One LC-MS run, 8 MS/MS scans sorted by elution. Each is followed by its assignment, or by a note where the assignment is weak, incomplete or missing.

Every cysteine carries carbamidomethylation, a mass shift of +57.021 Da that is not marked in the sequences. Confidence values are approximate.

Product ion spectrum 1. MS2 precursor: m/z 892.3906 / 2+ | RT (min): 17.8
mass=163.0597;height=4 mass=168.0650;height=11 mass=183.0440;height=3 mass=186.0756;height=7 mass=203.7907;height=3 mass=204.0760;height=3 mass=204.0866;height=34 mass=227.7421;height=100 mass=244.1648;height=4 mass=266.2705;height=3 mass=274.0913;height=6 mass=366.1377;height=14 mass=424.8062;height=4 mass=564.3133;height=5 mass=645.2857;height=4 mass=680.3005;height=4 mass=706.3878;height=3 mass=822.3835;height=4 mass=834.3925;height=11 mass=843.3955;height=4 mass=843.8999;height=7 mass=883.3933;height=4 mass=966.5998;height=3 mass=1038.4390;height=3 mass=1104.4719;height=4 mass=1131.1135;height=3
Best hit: KEGDGSATTDAAPATS[Phospho]PK
Confidence: 0.75
Other possibilities: KEGDGSATTDAAPAT[Phospho]SPK - 0.10; something else - 0.15
Labelled peaks (top candidate): 244.16 y(2) | 680.30 y(6) | 822.38 y(8) | 1038.44 y(10) | 645.29 b(7) | 1104.47 b(12) | 843.40 parent-H3PO4^2 | 883.39 parent-H2O^2 | 843.90 parent-H3PO4^2 iso1

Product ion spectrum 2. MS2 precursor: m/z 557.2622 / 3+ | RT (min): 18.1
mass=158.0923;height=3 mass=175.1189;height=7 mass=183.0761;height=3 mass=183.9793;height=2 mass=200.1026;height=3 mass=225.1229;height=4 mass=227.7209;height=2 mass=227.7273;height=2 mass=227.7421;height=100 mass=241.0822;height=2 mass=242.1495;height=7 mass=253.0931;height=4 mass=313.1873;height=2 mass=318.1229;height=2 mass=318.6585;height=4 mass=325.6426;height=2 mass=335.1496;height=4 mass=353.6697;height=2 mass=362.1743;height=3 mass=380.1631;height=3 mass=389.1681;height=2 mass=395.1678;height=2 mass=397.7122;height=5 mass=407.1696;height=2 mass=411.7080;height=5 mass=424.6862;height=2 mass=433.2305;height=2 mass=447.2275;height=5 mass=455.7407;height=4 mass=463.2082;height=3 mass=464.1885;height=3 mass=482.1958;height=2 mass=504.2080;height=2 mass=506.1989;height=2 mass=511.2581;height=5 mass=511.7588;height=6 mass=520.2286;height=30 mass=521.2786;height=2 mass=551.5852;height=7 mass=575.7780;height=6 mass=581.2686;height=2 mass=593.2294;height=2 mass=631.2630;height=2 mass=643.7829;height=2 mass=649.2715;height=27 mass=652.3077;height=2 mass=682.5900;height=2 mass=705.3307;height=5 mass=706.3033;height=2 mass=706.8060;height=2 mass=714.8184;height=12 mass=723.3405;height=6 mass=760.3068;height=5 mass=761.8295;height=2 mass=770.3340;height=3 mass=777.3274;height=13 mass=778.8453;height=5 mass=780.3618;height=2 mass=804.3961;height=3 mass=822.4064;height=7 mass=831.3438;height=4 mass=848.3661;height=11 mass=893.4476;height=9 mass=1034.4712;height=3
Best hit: IQAAHDSVAQEGQCR
Confidence: 0.99
Other possibilities: none close
Labelled peaks: 175.12 y(1) | 335.15 y(2) | 463.21 y(3) | 520.23 y(4) | 649.27 y(5) | 777.33 y(6) | 389.17 y(6)^2 | 848.37 y(7) | 424.69 y(7)^2 | 1034.47 y(9) | 643.78 y(11)^2 | 714.82 y(13)^2 | 778.85 y(14)^2 | 242.15 b(2) | 313.19 b(3) | 521.28 b(5) | 318.66 b(6)^2 | 723.34 b(7) | 362.17 b(7)^2 | 822.41 b(8) | 411.71 b(8)^2 | 893.45 b(9) | 447.23 b(9)^2 | 511.26 b(10)^2 | 575.78 b(11)^2 | 158.09 y(1)-NH3 | 318.12 y(2)-NH3 | 631.26 y(5)-H2O | 760.31 y(6)-NH3 | 380.16 y(6)-H2O^2 | 831.34 y(7)-NH3 | 770.33 y(14)-NH3^2 | 225.12 b(2)-NH3 | 705.33 b(7)-H2O | 804.40 b(8)-H2O | 551.59 parent-NH3^3 | 200.10 QA internal | 253.09 HD internal | 395.17 AAHD internal | 511.76 b(10)^2 iso1

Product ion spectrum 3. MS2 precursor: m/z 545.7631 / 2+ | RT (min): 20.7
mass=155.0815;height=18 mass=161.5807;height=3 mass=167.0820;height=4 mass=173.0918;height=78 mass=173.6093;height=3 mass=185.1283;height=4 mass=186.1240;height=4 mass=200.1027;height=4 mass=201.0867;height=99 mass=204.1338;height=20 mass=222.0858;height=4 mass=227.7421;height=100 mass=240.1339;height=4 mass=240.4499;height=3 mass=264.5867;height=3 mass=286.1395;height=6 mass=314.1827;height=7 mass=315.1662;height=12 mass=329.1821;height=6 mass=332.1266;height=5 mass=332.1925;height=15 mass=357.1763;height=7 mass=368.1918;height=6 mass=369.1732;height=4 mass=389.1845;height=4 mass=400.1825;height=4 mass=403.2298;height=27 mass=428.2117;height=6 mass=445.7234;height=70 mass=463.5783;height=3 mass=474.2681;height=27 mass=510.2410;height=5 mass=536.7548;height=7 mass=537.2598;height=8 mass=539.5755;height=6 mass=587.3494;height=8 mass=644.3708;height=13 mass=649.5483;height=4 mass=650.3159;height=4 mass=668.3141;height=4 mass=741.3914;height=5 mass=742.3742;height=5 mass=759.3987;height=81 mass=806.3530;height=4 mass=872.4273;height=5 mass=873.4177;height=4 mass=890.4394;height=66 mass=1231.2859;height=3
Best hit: AEMN[Deamidated]GLAAQGK
Confidence: 0.99
Other possibilities: none close
Labelled peaks: 204.13 y(2) | 332.19 y(3) | 403.23 y(4) | 474.27 y(5) | 587.35 y(6) | 644.37 y(7) | 759.40 y(8) | 890.44 y(9) | 445.72 y(9)^2 | 510.24 y(10)^2 | 201.09 b(2) | 332.13 b(3) | 186.12 y(2)-H2O | 314.18 y(3)-H2O | 315.17 y(3)-NH3 | 742.37 y(8)-NH3 | 873.42 y(9)-NH3 | 173.09 a(2) | 536.75 parent-H2O^2 | 185.13 LA internal | 200.10 AQ internal | 286.14 N[Deamidated]GL internal | 357.18 N[Deamidated]GLA internal | 537.26 parent-H2O^2 iso1

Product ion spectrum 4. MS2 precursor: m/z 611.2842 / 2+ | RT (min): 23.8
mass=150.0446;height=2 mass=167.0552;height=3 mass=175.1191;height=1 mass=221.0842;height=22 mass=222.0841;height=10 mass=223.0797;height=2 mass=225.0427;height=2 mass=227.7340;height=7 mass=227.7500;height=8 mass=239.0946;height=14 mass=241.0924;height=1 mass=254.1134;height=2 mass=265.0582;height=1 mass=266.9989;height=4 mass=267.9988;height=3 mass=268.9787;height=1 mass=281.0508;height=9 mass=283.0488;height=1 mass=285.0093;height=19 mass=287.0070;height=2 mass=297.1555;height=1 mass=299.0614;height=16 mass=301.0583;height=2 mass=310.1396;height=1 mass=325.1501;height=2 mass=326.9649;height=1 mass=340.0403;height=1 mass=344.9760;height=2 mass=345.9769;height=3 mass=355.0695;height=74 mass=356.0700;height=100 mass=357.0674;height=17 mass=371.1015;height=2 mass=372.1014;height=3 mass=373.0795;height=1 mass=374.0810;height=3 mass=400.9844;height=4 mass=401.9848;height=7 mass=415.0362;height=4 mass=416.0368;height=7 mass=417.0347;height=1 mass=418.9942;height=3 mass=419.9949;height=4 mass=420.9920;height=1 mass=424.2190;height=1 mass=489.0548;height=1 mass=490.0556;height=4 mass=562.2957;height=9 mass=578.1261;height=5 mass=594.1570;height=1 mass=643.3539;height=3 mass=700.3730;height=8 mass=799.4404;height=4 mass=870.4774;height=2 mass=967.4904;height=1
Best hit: S[Phospho]PSAVGPSGGGLR
Confidence: 0.85
Other possibilities: something else - 0.15
Labelled peaks: 175.12 y(1) | 643.35 y(7) | 700.37 y(8) | 799.44 y(9) | 870.48 y(10) | 265.06 b(2) | 254.11 b(3)-H3PO4 | 325.15 b(4)-H3PO4 | 424.22 b(5)-H3PO4 | 562.30 parent-H3PO4^2

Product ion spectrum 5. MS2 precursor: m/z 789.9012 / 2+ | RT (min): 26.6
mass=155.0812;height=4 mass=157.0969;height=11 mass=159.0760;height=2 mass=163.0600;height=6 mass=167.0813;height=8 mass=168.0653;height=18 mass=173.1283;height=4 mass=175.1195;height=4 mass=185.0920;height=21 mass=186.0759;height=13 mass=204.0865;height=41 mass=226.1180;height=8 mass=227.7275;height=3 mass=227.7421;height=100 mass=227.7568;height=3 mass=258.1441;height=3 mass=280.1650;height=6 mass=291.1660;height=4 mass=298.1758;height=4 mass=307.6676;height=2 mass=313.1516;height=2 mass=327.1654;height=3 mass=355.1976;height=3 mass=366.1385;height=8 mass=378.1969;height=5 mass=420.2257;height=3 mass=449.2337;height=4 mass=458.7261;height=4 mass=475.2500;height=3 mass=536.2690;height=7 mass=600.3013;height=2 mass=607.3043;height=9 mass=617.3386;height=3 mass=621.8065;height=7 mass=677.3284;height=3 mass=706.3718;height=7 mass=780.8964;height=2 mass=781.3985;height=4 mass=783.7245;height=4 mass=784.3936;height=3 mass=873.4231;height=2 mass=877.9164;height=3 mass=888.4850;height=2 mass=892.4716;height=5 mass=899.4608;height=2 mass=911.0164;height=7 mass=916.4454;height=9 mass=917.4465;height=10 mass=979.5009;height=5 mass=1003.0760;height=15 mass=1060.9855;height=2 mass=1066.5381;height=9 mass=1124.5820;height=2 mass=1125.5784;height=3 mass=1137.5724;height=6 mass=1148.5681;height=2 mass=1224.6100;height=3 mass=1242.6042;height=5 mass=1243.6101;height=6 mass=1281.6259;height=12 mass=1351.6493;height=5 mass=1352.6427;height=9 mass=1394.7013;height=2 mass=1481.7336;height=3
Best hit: PSIGSASSSVVASASGSK
Confidence: 0.99
Other possibilities: none close
Labelled peaks: 291.17 y(3) | 378.20 y(4) | 449.23 y(5) | 536.27 y(6) | 607.30 y(7) | 706.37 y(8) | 892.47 y(10) | 979.50 y(11) | 1066.54 y(12) | 1137.57 y(13) | 1224.61 y(14) | 1281.63 y(15) | 1394.70 y(16) | 1481.73 y(17) | 185.09 b(2) | 298.18 b(3) | 355.20 b(4) | 600.30 b(7) | 873.42 b(10) | 167.08 b(2)-H2O | 280.17 b(3)-H2O | 157.10 a(2) | 780.90 parent-H2O^2 | 781.40 parent-NH3^2 | 258.14 SIG internal

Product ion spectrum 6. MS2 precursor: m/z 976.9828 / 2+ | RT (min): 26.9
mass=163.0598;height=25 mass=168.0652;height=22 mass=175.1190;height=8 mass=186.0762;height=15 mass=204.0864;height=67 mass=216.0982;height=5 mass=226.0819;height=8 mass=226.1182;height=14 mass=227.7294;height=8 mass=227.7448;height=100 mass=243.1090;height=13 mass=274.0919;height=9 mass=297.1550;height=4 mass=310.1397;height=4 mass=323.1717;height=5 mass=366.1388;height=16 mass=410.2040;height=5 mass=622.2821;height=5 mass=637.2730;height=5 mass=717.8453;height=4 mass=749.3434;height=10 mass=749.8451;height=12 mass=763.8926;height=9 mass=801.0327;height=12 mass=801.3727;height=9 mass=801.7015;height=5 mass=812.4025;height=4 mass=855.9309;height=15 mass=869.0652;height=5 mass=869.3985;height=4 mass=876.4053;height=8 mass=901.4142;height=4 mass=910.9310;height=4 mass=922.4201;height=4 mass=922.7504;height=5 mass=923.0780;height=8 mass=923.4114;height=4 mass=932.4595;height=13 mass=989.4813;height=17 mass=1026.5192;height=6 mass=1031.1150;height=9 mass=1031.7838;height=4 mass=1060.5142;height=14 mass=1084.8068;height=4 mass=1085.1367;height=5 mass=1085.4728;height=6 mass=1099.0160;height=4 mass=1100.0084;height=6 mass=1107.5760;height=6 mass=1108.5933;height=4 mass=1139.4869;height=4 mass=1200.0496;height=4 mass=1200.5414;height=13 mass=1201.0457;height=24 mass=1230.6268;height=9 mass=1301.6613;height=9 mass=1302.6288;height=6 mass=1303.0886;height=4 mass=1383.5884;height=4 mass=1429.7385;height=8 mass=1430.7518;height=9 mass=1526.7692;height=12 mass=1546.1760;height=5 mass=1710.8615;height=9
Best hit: NQPSPQAGLAGPGPSGYGAAR
Confidence: 0.90
Other possibilities: none close
Labelled peaks: 175.12 y(1) | 932.46 y(10) | 989.48 y(11) | 1060.51 y(12) | 1230.63 y(14) | 1301.66 y(15) | 1429.74 y(16) | 1526.77 y(17) | 763.89 y(17)^2 | 1710.86 y(19) | 855.93 y(19)^2 | 243.11 b(2) | 226.08 b(2)-NH3 | 226.12 AGP internal | 297.16 PQA internal | 410.20 QPSP internal | 1430.75 y(16) iso1

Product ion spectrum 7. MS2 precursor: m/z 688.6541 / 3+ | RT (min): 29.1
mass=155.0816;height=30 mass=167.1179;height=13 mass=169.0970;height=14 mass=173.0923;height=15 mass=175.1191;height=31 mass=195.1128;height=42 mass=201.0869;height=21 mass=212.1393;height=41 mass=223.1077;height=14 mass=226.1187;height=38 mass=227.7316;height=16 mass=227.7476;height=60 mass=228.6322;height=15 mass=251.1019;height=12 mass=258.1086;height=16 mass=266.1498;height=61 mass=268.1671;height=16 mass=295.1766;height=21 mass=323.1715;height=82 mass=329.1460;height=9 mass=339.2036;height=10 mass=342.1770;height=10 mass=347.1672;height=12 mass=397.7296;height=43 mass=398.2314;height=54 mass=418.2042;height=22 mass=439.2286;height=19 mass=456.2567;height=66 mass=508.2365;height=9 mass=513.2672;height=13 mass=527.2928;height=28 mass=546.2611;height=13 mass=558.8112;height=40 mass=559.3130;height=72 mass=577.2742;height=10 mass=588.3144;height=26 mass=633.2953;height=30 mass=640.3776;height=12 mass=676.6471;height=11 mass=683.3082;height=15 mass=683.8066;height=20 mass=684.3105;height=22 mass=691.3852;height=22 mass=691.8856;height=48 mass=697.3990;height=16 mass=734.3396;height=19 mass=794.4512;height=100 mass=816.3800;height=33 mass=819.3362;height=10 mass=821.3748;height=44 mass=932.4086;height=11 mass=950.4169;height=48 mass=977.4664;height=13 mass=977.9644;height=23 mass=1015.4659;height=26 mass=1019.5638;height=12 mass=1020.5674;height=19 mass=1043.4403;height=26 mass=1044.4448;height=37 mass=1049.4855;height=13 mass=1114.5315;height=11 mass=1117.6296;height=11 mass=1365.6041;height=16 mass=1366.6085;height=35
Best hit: AEGAALSN[Deamidated]ATGAVESTSQAGDR
Confidence: 0.90
Other possibilities: none close
Labelled peaks: 175.12 y(1) | 347.17 y(3) | 418.20 y(4) | 546.26 y(5) | 633.30 y(6) | 734.34 y(7) | 821.37 y(8) | 950.42 y(9) | 1049.49 y(10) | 201.09 b(2) | 258.11 b(3) | 329.15 b(4) | 513.27 b(6) | 1015.47 b(12) | 1114.53 b(13) | 932.41 y(9)-H2O | 173.09 a(2)

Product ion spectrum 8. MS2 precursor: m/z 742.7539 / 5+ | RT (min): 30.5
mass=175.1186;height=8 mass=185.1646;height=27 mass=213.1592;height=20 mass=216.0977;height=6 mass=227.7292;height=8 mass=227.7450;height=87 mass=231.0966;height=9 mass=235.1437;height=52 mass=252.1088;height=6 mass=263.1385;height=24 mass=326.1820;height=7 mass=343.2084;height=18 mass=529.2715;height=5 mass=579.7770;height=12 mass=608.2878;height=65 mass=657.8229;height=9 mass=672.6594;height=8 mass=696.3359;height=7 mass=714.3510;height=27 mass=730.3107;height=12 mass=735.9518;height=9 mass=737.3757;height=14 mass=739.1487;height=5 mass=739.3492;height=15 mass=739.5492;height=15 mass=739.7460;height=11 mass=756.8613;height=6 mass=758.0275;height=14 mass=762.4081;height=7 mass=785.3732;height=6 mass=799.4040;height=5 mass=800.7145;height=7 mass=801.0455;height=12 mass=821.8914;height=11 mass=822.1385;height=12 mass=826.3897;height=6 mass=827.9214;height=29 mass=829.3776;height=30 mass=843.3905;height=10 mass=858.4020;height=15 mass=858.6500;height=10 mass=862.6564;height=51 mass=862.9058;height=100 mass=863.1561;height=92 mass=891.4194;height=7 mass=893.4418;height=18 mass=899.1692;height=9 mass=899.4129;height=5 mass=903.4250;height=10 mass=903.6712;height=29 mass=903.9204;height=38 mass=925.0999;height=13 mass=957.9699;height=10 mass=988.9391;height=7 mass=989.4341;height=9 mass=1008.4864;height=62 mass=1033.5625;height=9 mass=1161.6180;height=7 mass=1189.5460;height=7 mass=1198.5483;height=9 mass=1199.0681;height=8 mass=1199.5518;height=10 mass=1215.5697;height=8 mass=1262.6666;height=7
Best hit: VYYFNHITNASQWERPSGGSTVGGGSKN[Deamidated]GQGEPAR
Confidence: 0.90
Other possibilities: none close
Labelled peaks: 175.12 y(1) | 343.21 y(3) | 529.27 y(5) | 714.35 y(7) | 829.38 y(8) | 579.78 y(12)^2 | 1215.57 y(13) | 608.29 y(13)^2 | 657.82 y(14)^2 | 758.03 y(23)^3 | 800.71 y(24)^3 | 891.42 y(27)^3 | 925.10 y(28)^3 | 1008.49 y(30)^3 | 263.14 b(2) | 1198.55 b(21)^2 | 326.18 y(3)-NH3 | 696.34 y(7)-H2O | 843.39 y(19)-H2O^2 | 1189.55 b(21)-H2O^2 | 235.14 a(2) | 739.15 parent-H2O^5 | 739.35 parent-NH3^5 | 739.55 parent-NH3^5 iso1 | 739.75 parent-NH3^5 iso2 | 801.05 y(24)^3 iso1

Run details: Protease for the digest: trypsin. Fragmentation used: HCD.